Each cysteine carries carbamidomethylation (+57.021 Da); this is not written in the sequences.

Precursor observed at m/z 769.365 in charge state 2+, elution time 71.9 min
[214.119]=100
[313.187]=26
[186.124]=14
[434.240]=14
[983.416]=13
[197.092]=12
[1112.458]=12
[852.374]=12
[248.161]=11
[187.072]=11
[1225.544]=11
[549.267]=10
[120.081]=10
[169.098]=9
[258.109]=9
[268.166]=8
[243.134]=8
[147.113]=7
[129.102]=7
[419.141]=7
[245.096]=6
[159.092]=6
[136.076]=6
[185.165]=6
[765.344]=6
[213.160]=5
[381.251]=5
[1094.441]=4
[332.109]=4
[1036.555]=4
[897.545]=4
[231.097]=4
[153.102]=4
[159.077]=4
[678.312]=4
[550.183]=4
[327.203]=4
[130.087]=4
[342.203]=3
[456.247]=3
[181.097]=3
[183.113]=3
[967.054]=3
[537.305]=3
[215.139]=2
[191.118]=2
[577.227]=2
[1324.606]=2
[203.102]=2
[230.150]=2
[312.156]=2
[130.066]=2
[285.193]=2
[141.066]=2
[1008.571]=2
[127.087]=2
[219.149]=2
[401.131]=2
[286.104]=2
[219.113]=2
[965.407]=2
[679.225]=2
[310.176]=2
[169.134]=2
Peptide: VNVLEMSSEDWTK (confidence 99%)
Modified residues: none
Calculated monoisotopic mass: 1536.7130 Da
Share of listed intensity explained: 72%
Backbone bonds with an ion: 11 of 12
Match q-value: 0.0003
Measured neutral mass: 1536.715 Da
Order taken from the database: V1-N2
Marked peaks:
[214.119]=100 b2
[313.187]=26 b3
[186.124]=14 a2
[434.240]=14 y3
[983.416]=13 y8
[197.092]=12 b2-NH3
[1112.458]=12 y9
[852.374]=12 y7
[248.161]=11 y2
[187.072]=11 n/a
[1225.544]=11 y10
[549.267]=10 y4
[120.081]=10 n/a
[169.098]=9 n/a
[258.109]=9 n/a
[268.166]=8 n/a
[243.134]=8 int(LE)
[147.113]=7 y1
[129.102]=7 y1-H2O
[419.141]=7 int(SSED)
[245.096]=6 n/a
[159.092]=6 imm W
[136.076]=6 n/a
[185.165]=6 int(VL-CO)
[765.344]=6 y6
[213.160]=5 int(VL)
[381.251]=5 n/a
[1094.441]=4 y9-H2O
[332.109]=4 int(SED)
[1036.555]=4 n/a
[897.545]=4 n/a
[231.097]=4 n/a
[153.102]=4 n/a
[159.077]=4 n/a
[678.312]=4 y5
[550.183]=4 n/a
[327.203]=4 int(NVL)
[130.087]=4 y1-NH3
[342.203]=3 int(VLE)
[456.247]=3 int(NVLE)
[181.097]=3 n/a
[183.113]=3 n/a
[967.054]=3 n/a
[537.305]=3 b5-H2O
[215.139]=2 int(LE-CO)
[191.118]=2 n/a
[577.227]=2 n/a
[1324.606]=2 y11
[203.102]=2 n/a
[230.150]=2 y2-H2O
[312.156]=2 n/a
[130.066]=2 n/a
[285.193]=2 a3
[141.066]=2 n/a
[1008.571]=2 n/a
[127.087]=2 n/a
[219.149]=2 n/a
[401.131]=2 n/a
[286.104]=2 n/a
[219.113]=2 n/a
[965.407]=2 y8-H2O
[679.225]=2 n/a
[310.176]=2 n/a
[169.134]=2 n/a

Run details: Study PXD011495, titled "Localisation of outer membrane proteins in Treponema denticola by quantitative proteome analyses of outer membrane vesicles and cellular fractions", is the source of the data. Biological source: Treponema denticola ATCC 35405. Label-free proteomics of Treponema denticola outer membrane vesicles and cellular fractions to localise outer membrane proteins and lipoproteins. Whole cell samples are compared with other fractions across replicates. Peptides were produced with trypsin as the protease. Data were collected with HCD fragmentation on Q Exactive.